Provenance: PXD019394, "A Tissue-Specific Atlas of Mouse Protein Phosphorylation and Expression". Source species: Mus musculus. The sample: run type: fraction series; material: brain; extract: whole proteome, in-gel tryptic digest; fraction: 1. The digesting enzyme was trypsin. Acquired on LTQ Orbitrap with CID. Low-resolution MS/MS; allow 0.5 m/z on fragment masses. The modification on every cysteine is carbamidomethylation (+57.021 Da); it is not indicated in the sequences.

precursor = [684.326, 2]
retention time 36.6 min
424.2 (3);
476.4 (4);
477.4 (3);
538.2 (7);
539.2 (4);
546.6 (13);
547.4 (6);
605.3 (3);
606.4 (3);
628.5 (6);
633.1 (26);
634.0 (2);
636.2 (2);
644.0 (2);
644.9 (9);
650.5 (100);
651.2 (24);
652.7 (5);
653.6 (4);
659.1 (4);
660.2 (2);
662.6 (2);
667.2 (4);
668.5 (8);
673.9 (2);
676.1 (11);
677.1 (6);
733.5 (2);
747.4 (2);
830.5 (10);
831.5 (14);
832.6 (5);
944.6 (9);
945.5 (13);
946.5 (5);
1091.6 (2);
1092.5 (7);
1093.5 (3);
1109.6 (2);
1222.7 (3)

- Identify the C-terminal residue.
  That is lysine (K).

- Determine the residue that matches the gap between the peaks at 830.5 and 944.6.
  The distance between the peaks is 114.1, which fits the residue mass of asparagine (N), 114.0.

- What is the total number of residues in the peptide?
  Residue count: 12.

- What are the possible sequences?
  1. LYM(ox)NPGAESELK 99%

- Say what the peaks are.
  b3 at 424.2, y4 at 476.4, b4 at 538.2, y10 2+ at 546.6, y5 at 605.3, y7 at 733.5, y8 at 830.5, y9 at 944.6

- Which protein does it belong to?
  Intermembrane lipid transfer protein VPS13C (Vps13c, Q8BX70), residues 305 to 316.